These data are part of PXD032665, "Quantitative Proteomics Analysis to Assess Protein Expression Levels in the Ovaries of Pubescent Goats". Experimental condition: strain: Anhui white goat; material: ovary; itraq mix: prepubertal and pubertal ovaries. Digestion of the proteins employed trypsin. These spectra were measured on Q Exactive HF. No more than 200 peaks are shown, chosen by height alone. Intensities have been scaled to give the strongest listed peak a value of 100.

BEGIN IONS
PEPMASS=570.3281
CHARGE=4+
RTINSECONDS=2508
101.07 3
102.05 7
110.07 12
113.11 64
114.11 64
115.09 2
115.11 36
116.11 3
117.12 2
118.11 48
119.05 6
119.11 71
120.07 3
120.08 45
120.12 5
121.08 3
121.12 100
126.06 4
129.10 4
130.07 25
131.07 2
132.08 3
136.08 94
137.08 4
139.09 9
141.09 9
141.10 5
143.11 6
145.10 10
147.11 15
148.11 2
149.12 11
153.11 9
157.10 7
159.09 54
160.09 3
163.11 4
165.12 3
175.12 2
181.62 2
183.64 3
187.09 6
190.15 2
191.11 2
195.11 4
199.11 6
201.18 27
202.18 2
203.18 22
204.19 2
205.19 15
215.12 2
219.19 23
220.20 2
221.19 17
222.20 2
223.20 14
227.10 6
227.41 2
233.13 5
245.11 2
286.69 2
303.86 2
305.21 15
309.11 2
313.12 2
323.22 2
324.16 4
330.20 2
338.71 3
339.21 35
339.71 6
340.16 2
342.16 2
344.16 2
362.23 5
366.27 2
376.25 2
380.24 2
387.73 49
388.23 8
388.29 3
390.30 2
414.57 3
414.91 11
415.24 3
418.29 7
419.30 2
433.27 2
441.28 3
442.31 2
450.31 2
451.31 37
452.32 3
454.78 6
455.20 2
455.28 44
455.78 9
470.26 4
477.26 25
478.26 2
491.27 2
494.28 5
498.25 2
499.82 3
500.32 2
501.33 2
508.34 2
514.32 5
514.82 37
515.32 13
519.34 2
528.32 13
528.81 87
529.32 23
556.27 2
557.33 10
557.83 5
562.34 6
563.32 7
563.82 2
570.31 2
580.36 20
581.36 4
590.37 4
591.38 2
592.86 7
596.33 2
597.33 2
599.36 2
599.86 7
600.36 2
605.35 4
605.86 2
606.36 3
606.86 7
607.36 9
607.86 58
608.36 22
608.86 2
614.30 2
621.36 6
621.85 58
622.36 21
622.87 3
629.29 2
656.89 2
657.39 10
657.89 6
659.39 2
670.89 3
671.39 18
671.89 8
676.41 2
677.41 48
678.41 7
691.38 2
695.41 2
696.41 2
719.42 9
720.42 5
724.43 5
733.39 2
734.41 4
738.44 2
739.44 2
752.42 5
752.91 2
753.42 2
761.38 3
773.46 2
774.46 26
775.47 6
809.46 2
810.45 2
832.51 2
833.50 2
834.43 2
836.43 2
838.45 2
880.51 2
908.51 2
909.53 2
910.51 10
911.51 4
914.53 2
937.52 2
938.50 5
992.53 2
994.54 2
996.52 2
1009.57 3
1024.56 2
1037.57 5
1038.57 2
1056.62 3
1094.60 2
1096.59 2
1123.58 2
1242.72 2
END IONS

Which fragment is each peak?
{"102.05": "Imm-E", "113.11": "tag reporter", "114.11": "tag reporter", "115.11": "tag reporter", "116.11": "tag reporter", "117.12": "tag reporter", "118.11": "tag reporter", "119.11": "tag reporter", "120.12": "tag reporter", "121.12": "tag reporter", "136.08": "Imm-Y", "137.08": "Imm-Y M+1", "159.09": "Imm-W", "160.09": "Imm-W M+1", "199.11": "internal PE-CO", "227.10": "internal PE", "305.21": "whole tag", "330.20": "y3-H2O^2+", "339.21": "y3^2+", "339.71": "y3^2+ M+1", "387.73": "y4^2+", "451.31": "y1", "452.32": "y1 M+1", "455.28": "b3^2+", "455.78": "b3^2+ M+1", "477.26": "b2", "478.26": "b2 M+1", "528.81": "b4^2+", "529.32": "b4^2+ M+1", "562.34": "y2-H2O", "563.32": "y2-NH3", "580.36": "y2", "581.36": "y2 M+1", "621.85": "b5^2+", "622.36": "b5^2+ M+1", "671.39": "b6^2+", "671.89": "b6^2+ M+1", "677.41": "y3", "774.46": "y4", "775.47": "y4 M+1", "937.52": "y5", "1056.62": "b4"}

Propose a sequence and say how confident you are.
(itraq8)-GDK(itraq8)FWVYPPEK(itraq8)
Match probability: 99%

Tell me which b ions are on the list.
b2, b3, b4, b5 and b6.

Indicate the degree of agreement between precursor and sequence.
With a calculated m/z of 570.3304, the error comes to -4.1 ppm.

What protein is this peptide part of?
Hemopexin (A0A8C2RCD5), residues 115 to 125; it is shared, with other genes numbering 2.

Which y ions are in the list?
y1, y2, y3, y4 and y5.